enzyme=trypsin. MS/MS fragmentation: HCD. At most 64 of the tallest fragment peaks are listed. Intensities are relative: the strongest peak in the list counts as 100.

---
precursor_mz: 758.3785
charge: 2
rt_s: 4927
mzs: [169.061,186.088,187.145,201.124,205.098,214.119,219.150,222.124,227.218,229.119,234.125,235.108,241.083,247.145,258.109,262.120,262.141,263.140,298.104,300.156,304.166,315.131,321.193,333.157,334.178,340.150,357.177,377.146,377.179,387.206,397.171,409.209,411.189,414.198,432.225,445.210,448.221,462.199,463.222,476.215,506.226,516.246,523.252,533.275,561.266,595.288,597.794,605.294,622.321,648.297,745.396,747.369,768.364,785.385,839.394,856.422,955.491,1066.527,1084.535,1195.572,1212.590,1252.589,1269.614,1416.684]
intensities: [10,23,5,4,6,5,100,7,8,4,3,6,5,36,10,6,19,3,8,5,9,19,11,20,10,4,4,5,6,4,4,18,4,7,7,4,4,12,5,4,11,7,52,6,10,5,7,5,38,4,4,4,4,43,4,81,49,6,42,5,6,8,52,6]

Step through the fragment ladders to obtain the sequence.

Precursor m/z = 758.3785, charge = 2+, neutral mass = 1514.742 Da.

y series, C-terminal end first, starting from the mass of water plus a proton (19.018):
y2 262.141: +243.123 = a gap consistent with D + K, or R + S
y3 409.209: +147.068 = F
y4 523.252: +114.043 = N
y5 622.321: +99.069 = V
y6 785.385: +163.064 = Y
y7 856.422: +71.037 = A
y8 955.491: +99.069 = V
y9 1084.535: +129.044 = E
y10 1212.590: +128.055 = Q
y11 1269.614: +57.024 = G
y12 1416.684: +147.070 = F
Subtract the last y ion from the whole peptide (MH+): 99.07 = V

Beginning at a proton (1.007), read the b ions from the N-terminus:
b2 247.145: +246.138 = a gap consistent with F + V
b3 304.166: +57.021 = G
b4 432.225: +128.059 = Q
b5 561.266: +129.041 = E

Combined: VFGQEVAYVNF[243.123 Da]. These steps give only the mass of each gap.

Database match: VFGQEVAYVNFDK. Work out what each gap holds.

The gap of 243.123 is DK, calculated 243.122.
Peptide mass: 1514.741 Da (calculated).

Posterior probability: 99%
Assigned peaks:
* 262.141 = y2
* 409.209 = y3
* 523.252 = y4
* 622.321 = y5
* 785.385 = y6
* 856.422 = y7
* 955.491 = y8
* 1084.535 = y9
* 1212.590 = y10
* 1269.614 = y11
* 1416.684 = y12
* 247.145 = b2
* 304.166 = b3
* 432.225 = b4
* 561.266 = b5
* 506.226 = y4-17
* 605.294 = y5-17
* 768.364 = y6-17
* 839.394 = y7-17
* 1066.527 = y9-18
* 1195.572 = y10-17
* 597.794 = y10-18^2
* 1252.589 = y11-17
* 219.150 = a2
* 533.275 = a5
* 186.088 = GQ internal
* 201.124 = EV-28 internal
* 205.098 = FG internal
* 214.119 = VN internal
* 229.119 = EV internal
* 234.125 = NF-28 internal
* 235.108 = AY internal
* 258.109 = QE internal
* 262.120 = NF internal
* 263.140 = YV internal
* 300.156 = EVA internal
* 315.131 = GQE internal
* 333.157 = FGQ internal
* 334.178 = VAY internal
* 357.177 = QEV internal
* 377.146 = NFD internal
* 414.198 = GQEV internal
* 448.221 = AYVN internal
* 462.199 = FGQE internal
* 463.222 = EVAY internal
* 476.215 = VNFD internal